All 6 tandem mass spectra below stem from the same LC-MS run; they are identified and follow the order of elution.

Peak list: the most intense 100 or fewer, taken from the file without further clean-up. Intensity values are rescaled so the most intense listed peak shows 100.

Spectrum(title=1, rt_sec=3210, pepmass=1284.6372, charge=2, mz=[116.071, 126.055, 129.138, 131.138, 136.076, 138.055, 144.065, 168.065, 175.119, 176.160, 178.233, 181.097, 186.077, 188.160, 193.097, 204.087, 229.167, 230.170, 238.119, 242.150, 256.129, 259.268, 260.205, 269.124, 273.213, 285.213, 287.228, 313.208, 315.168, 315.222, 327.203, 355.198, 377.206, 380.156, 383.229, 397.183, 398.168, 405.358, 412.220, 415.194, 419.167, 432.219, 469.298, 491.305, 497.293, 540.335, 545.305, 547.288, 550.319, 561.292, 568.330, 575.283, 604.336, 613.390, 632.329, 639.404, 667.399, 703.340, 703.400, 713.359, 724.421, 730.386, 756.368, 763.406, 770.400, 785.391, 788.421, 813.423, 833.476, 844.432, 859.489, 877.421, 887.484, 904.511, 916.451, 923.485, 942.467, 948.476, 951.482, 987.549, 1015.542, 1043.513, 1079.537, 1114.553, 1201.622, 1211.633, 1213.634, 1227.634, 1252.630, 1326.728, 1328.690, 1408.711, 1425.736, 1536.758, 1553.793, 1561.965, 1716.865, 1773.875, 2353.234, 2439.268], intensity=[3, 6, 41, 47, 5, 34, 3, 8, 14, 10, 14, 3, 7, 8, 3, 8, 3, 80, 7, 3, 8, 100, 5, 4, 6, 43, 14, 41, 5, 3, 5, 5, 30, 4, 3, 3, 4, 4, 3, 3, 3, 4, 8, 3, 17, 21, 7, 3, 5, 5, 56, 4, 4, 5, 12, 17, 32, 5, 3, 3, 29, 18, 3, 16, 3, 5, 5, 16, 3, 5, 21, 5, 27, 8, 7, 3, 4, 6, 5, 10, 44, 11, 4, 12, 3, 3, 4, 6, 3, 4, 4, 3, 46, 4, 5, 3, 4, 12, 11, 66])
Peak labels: 129.138 tag reporter, 131.138 tag reporter, 136.076 imm(Y), 175.119 y1, 230.170 whole tag, 377.206 b1, 415.194 y3-NH3, 432.219 y3, 497.293 b3-CH4SO, 545.305 y4, 561.292 b3, 568.330 b4-CH4SO, 604.336 a4, 632.329 b4, 667.399 b5-CH4SO, 713.359 y6-NH3, 724.421 b6-CH4SO, 730.386 y6, 788.421 b6, 813.423 y7-CH4SO, 877.421 y7, 887.484 b7-CH4SO, 923.485 a7, 942.467 y8-CH4SO, 951.482 b7, 1015.542 b8-CH4SO, 1043.513 y9-CH4SO, 1079.537 b8, 1114.553 y10-CH4SO, 1227.634 y11-CH4SO, 1326.728 b11-CH4SO, 1328.690 y12-CH4SO, 1425.736 y13-CH4SO, 1553.793 y14-CH4SO, 1716.865 y15-CH4SO, 1773.875 y16-CH4SO
Likeliest peptide: [TMT6plex]-M[Oxidation]PSAVGYQPTLATEM[Oxidation]GQLQER
Confidence: 90%
Formula: C106[13C]4H179N28[15N]O37S2 | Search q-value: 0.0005

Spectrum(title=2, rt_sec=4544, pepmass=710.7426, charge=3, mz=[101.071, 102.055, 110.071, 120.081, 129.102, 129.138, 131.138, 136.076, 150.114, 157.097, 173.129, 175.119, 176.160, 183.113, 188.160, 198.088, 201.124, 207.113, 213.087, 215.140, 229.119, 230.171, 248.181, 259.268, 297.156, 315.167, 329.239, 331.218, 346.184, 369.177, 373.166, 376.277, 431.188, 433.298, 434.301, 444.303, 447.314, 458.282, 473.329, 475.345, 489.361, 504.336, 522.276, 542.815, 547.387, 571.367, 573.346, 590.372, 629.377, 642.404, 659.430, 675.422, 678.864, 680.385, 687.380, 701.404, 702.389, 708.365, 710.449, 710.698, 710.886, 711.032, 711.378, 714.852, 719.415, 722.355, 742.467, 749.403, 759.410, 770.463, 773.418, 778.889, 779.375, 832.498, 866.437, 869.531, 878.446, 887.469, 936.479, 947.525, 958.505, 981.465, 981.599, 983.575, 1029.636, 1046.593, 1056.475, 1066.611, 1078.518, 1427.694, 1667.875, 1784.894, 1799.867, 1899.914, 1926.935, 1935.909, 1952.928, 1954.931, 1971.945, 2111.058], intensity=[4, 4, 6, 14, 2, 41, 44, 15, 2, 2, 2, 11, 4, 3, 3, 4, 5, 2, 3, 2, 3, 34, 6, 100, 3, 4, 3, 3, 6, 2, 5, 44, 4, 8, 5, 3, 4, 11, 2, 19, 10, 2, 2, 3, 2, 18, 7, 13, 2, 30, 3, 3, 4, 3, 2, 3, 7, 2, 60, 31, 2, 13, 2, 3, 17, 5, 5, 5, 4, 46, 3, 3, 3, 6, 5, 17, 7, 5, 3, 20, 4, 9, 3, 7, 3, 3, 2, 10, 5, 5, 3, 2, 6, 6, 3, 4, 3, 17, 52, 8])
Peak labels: 101.071 imm(Q), 102.055 imm(E), 129.138 tag reporter, 131.138 tag reporter, 230.171 whole tag, 297.156 internal VNT-H2O, 315.167 internal VNT, 329.239 b1, 376.277 y1, 458.282 b2, 475.345 y2, 571.367 b3, 573.346 y3-NH3, 590.372 y3, 642.404 b4, 701.404 y4-H2O, 702.389 y4-NH3, 719.415 y4, 742.467 a5, 770.463 b5, 832.498 y5, 869.531 b6, 947.525 y6, 983.575 b7, 1046.593 y7, 1066.611 b8-H2O
Likeliest peptide: [TMT6plex]-VEIAQVNTVDIEDVK[TMT6plex]
Confidence: 99%
Formula: C88[13C]8H162N20[15N]2O31 | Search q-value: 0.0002

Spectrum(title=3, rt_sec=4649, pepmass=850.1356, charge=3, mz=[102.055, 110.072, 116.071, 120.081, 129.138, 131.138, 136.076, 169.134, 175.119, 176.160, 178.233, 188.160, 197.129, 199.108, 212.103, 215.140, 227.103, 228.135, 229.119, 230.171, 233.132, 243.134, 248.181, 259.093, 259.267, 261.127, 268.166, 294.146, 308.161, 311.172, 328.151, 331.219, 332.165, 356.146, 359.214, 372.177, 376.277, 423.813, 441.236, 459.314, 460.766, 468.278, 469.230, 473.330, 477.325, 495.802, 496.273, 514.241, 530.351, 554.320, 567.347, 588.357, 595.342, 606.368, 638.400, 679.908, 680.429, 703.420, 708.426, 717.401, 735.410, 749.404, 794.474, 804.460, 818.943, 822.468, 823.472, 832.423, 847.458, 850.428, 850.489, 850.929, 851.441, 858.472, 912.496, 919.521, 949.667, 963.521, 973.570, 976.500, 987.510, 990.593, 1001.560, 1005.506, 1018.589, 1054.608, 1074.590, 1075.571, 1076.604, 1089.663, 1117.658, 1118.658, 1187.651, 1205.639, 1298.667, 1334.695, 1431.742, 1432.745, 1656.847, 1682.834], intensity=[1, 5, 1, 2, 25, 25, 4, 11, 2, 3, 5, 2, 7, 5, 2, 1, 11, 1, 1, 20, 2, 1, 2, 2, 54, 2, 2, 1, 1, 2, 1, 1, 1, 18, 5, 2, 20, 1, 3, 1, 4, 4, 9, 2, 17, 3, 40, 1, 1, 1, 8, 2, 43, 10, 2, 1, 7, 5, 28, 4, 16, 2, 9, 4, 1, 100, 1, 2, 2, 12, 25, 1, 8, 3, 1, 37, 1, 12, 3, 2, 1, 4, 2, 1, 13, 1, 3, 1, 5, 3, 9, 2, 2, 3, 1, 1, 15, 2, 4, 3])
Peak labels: 102.055 imm(E), 110.072 imm(H), 129.138 tag reporter, 131.138 tag reporter, 169.134 internal PV-CO, 197.129 internal PV, 199.108 internal PE-CO, 212.103 internal NP, 215.140 internal EL-CO, 227.103 internal PE, 228.135 internal IN, 229.119 internal ID, 230.171 whole tag, 243.134 internal EL, 259.093 internal EE, 311.172 internal NPV, 331.219 a1, 356.146 internal PEE, 359.214 b1, 372.177 internal EEL, 376.277 y1, 459.314 y2-H2O, 468.278 a2, 469.230 internal PEEL, 477.325 y2, 496.273 b2, 567.347 a3, 588.357 y3-H2O, 595.342 b3, 606.368 y3, 680.429 a4, 708.426 b4, 717.401 y4-H2O, 735.410 y4, 794.474 a5, 804.460 b5-H2O, 822.468 b5, 823.472 b5 M+1, 832.423 y5-H2O, 919.521 b6, 963.521 y6, 990.593 a7, 1001.560 b7-NH3, 1018.589 b7, 1076.604 y7, 1089.663 a8, 1117.658 b8, 1118.658 b8 M+1, 1205.639 y8, 1334.695 y9, 1431.742 y10, 1432.745 y10 M+1
Likeliest peptide: [TMT6plex]-EHVINPVVPEELIDEETK[TMT6plex]
Confidence: 99%
Formula: C108[13C]8H188N24[15N]2O37 | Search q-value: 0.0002

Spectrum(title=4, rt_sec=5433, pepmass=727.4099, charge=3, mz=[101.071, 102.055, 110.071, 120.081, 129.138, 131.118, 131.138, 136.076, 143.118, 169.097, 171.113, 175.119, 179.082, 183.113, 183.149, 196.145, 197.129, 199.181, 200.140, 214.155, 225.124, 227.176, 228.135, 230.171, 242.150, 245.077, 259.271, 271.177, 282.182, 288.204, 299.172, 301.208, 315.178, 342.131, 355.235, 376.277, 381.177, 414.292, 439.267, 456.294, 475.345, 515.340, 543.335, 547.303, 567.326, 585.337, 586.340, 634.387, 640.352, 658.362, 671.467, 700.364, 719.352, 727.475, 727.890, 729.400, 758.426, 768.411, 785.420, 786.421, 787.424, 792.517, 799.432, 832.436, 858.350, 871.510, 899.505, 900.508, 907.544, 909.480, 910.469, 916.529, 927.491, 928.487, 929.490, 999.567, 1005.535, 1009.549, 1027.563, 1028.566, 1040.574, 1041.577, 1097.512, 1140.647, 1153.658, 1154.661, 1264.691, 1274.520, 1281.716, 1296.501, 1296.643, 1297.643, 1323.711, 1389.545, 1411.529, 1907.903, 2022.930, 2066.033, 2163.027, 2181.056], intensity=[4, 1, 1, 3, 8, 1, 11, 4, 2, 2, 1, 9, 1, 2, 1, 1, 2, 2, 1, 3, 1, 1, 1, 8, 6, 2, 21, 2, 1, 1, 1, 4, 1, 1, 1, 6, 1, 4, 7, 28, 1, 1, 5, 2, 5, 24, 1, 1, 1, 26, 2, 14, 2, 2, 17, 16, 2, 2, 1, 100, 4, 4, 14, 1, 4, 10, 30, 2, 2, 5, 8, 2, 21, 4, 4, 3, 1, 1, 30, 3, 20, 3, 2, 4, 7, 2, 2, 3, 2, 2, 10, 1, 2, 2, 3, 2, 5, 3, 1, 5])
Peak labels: 101.071 imm(Q), 102.055 imm(E), 129.138 tag reporter, 131.138 tag reporter, 143.118 internal GI-CO, 169.097 internal PA, 171.113 internal GI, 175.119 y1, 199.181 internal II-CO, 200.140 internal QV-CO, 214.155 internal IQ-CO, 227.176 internal II, 228.135 internal QV, 230.171 whole tag, 242.150 internal IQ, 245.077 internal ED, 271.177 y2-NH3, 282.182 internal PAL, 288.204 y2, 299.172 internal GIQ, 301.208 b1, 342.131 internal DEP, 355.235 internal IQI, 414.292 b2, 439.267 y4-NH3, 456.294 y4, 515.340 a3, 543.335 b3, 567.326 y5-H2O, 585.337 y5, 586.340 y5 M+1, 640.352 b4-H2O, 658.362 b4, 700.364 y6, 729.400 b5, 758.426 a6, 768.411 b6-H2O, 786.421 b6, 787.424 b6 M+1, 799.432 y7, 871.510 a7, 899.505 b7, 900.508 b7 M+1, 909.480 y8-H2O, 910.469 y8-NH3, 927.491 y8, 928.487 y8 M+1, 929.490 y8 M+2, 999.567 a8, 1009.549 b8-H2O, 1027.563 b8, 1028.566 b8 M+1, 1040.574 y9, 1041.577 y9 M+1, 1140.647 b9, 1153.658 y10, 1154.661 y10 M+1, 1264.691 y11-NH3, 1281.716 y11
Likeliest peptide: [TMT6plex]-ALEDAGIQIIQVDEPALR
Confidence: 99%
Formula: C93[13C]4H163N24[15N]O31 | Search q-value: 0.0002

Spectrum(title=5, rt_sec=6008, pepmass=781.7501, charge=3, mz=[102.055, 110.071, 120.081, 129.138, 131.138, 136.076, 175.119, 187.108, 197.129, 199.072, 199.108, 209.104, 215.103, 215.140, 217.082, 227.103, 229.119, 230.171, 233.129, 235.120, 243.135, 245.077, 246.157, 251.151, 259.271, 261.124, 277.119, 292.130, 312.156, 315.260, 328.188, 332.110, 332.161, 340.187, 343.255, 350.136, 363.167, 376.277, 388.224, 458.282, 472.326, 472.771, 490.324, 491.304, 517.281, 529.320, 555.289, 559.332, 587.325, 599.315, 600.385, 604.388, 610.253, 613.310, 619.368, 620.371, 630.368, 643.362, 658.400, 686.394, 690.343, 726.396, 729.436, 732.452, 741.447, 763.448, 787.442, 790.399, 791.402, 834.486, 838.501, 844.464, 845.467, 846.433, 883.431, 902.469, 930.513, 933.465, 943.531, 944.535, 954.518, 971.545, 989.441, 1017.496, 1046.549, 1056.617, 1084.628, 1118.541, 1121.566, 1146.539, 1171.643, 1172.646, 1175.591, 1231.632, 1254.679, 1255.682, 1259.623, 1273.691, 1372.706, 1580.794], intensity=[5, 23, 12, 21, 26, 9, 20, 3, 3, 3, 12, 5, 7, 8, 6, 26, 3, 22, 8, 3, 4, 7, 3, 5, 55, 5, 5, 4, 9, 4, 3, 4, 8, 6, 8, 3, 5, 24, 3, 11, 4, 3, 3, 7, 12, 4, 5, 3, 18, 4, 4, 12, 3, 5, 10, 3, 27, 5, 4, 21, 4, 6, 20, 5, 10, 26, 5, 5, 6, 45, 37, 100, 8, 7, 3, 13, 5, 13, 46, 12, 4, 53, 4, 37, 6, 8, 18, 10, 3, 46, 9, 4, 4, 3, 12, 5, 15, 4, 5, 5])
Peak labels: 102.055 imm(E), 110.071 imm(H), 129.138 tag reporter, 131.138 tag reporter, 136.076 imm(Y), 175.119 y1, 230.171 whole tag, 246.157 y2, 315.260 a1, 332.110 internal TDD, 343.255 b1, 363.167 internal AYQ, 458.282 b2, 472.326 y4, 559.332 a3, 587.325 b3, 600.385 y5, 658.400 a4, 686.394 b4, 763.448 y6, 787.442 b5, 834.486 y7, 902.469 b6, 954.518 y8-NH3, 971.545 y8, 1017.496 b7, 1084.628 y9, 1118.541 a8, 1146.539 b8, 1231.632 a9, 1259.623 b9, 1372.706 b10, 1580.794 b12
Likeliest peptide: [TMT6plex]-IDEVTDDEILHAYQLIAR
Confidence: 99%
Formula: C101[13C]4H168N25[15N]O34 | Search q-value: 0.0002
Further peaks fit a co-eluting peptide: [TMT6plex]-TGEIVDVIDTIAS (2+), giving 517.281 b3, 630.368 b4, 729.436 b5, 844.464 b6, 943.531 b7, 1056.617 b8, 1171.643 b9

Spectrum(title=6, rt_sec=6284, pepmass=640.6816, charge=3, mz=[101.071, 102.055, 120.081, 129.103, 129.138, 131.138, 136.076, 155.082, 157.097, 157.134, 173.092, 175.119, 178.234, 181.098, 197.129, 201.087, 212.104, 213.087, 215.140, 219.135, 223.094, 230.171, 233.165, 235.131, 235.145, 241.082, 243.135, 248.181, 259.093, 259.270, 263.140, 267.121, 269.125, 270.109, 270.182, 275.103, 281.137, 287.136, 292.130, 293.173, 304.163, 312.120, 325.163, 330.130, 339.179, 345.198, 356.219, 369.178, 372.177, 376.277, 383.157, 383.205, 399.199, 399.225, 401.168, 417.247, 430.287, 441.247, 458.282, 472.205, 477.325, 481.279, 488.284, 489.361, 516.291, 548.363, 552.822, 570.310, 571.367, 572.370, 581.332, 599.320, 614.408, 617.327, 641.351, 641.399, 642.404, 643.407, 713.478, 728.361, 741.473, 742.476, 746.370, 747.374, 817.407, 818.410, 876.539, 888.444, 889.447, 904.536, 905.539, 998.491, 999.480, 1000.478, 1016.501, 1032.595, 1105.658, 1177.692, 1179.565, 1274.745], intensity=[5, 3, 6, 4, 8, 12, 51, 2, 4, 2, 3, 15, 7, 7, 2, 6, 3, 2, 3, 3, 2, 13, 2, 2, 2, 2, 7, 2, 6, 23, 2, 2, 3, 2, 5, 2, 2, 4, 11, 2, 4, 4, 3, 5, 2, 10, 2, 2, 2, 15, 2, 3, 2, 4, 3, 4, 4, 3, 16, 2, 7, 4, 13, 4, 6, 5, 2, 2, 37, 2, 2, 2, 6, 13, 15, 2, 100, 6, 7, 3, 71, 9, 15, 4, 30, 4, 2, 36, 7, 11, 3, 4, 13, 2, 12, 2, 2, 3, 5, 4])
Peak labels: 101.071 imm(Q), 102.055 imm(E), 129.138 tag reporter, 131.138 tag reporter, 136.076 imm(Y), 173.092 internal AE-CO, 175.119 y1, 201.087 internal AE, 215.140 internal IE-CO, 230.171 whole tag, 235.145 internal VY-CO, 241.082 internal EE-H2O, 243.135 internal IE, 259.093 internal EE, 263.140 internal VY, 287.136 y2-NH3, 292.130 internal YQ, 304.163 y2, 312.120 internal AEE-H2O, 330.130 internal AEE, 345.198 b1, 401.168 internal AAEE, 417.247 y3, 430.287 a2, 458.282 b2, 488.284 y4, 571.367 b3, 572.370 b3 M+1, 599.320 y5-H2O, 614.408 a4, 617.327 y5, 642.404 b4, 643.407 b4 M+1, 713.478 a5, 728.361 y6-H2O, 741.473 b5, 742.476 b5 M+1, 746.370 y6, 747.374 y6 M+1, 817.407 y7, 818.410 y7 M+1, 876.539 a6, 888.444 y8, 889.447 y8 M+1, 904.536 b6, 905.539 b6 M+1, 998.491 y9-H2O, 999.480 y9-NH3, 1000.478 y9-NH3 M+1, 1016.501 y9, 1032.595 b7, 1179.565 y10
Likeliest peptide: [TMT6plex]-DILAVYQAAEEAIER
Confidence: 99%
Formula: C82[13C]4H139N20[15N]O28 | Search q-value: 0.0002

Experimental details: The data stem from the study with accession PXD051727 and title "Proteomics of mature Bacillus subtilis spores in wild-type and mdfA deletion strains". This sample is of Bacillus subtilis PY79 origin. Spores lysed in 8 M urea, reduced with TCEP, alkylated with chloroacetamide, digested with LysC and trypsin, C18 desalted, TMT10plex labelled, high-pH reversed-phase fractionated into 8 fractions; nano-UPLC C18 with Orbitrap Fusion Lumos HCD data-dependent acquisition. The sample: strain: PY79; material: mature spores; extract: high pH reversed-phase peptide fraction; fraction: 2. The protein sample was treated with trypsin for digestion.